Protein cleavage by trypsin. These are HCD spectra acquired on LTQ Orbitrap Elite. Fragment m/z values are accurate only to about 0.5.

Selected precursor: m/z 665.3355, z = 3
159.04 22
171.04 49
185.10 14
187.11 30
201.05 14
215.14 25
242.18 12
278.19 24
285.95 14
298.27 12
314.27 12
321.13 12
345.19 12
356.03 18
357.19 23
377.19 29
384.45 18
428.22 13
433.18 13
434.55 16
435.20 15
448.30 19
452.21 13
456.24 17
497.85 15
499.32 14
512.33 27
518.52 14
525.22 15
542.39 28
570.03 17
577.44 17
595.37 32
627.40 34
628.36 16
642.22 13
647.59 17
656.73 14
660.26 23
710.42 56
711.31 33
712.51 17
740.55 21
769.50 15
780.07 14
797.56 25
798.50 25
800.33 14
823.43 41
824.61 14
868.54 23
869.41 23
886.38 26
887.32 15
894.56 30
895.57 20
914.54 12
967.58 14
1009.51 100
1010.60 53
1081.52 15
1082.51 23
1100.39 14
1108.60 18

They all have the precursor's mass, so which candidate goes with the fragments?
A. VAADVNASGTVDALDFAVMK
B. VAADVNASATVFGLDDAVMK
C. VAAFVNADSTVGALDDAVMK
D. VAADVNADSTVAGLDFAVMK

Best fit: A
How many b and y ions match? 20 for A, 11 for B, 5 for C and 15 for D.

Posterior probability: 99%
Peak identities:
171.04	b2
242.18	b3
278.19	y2
298.27	y5²⁺
357.19	b4
377.19	y3
428.22	a5
448.30	y4
456.24	b5
595.37	y5
710.42	y6
711.31	y6 isotope
823.43	y7
824.61	y7 isotope
886.38	b10
887.32	b10 isotope
894.56	y8
895.57	y8 isotope
1009.51	y9
1010.60	y9 isotope
1082.51	b12-H2O
1108.60	y10